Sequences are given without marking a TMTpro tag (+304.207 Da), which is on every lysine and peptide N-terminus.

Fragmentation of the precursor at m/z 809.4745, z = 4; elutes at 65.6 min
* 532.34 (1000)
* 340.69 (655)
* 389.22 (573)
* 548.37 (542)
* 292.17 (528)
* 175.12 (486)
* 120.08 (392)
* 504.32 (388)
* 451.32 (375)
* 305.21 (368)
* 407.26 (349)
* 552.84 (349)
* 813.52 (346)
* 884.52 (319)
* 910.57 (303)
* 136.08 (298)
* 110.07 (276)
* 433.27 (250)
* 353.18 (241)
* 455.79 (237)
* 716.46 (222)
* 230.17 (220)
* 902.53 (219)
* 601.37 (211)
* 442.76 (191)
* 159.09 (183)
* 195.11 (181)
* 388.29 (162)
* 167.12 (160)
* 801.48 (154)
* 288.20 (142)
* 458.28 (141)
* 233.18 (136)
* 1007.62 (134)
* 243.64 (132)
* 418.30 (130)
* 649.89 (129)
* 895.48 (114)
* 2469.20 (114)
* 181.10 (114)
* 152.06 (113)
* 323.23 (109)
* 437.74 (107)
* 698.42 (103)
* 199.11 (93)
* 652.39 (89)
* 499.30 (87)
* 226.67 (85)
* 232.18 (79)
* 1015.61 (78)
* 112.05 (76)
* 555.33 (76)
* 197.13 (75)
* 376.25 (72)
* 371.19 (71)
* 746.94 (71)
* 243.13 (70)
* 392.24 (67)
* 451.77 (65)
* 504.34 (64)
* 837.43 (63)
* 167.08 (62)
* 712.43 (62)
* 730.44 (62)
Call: GAVPTATIIEPPPPPPPPPPPPPPAPK
Est. probability: 99%
Modifications: only the fixed ones
Calculated monoisotopic mass: 3233.8713 Da
Mass error: -0.8 ppm
Explained intensity: 61%
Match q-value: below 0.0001
Protein's organism: Homo sapiens
Stretches of unproven order: G1-A2, P4-T5, I9-P15, P24-A25
Peak labels:
* 532.34 (1000) b3
* 340.69 (655) ?
* 389.22 (573) internal PPPP
* 548.37 (542) y2
* 292.17 (528) internal PPP
* 175.12 (486) ?
* 120.08 (392) ?
* 504.32 (388) y7^2
* 451.32 (375) y1
* 305.21 (368) cleaved tag
* 407.26 (349) y5^2
* 552.84 (349) y8^2
* 813.52 (346) y5
* 884.52 (319) b7-18
* 910.57 (303) y6
* 136.08 (298) ?
* 110.07 (276) ?
* 433.27 (250) b2
* 353.18 (241) ?
* 455.79 (237) y6^2
* 716.46 (222) y4
* 230.17 (220) ?
* 902.53 (219) b7
* 601.37 (211) y9^2
* 442.76 (191) ?
* 159.09 (183) ?
* 195.11 (181) internal PP
* 388.29 (162) ?
* 167.12 (160) internal PP-28
* 801.48 (154) b6
* 288.20 (142) ?
* 458.28 (141) ?
* 233.18 (136) ?
* 1007.62 (134) y7
* 243.64 (132) ?
* 418.30 (130) ?
* 649.89 (129) y10^2
* 895.48 (114) ?
* 2469.20 (114) ?
* 181.10 (114) internal PT-18
* 152.06 (113) ?
* 323.23 (109) ?
* 437.74 (107) ?
* 698.42 (103) y11^2
* 199.11 (93) internal PT
* 652.39 (89) ?
* 499.30 (87) ?
* 226.67 (85) ?
* 232.18 (79) ?
* 1015.61 (78) b8
* 112.05 (76) ?
* 555.33 (76) ?
* 197.13 (75) internal VP
* 376.25 (72) ?
* 371.19 (71) internal PTAT
* 746.94 (71) y12^2
* 243.13 (70) internal IE
* 392.24 (67) ?
* 451.77 (65) ?
* 504.34 (64) a3
* 837.43 (63) ?
* 167.08 (62) ?
* 712.43 (62) b5-18
* 730.44 (62) b5

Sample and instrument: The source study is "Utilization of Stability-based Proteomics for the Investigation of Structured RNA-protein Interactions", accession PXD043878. The sample was prepared from Homo sapiens. The digest was prepared with trypsin. Fragmentation: HCD; instrument: Orbitrap Exploris 480.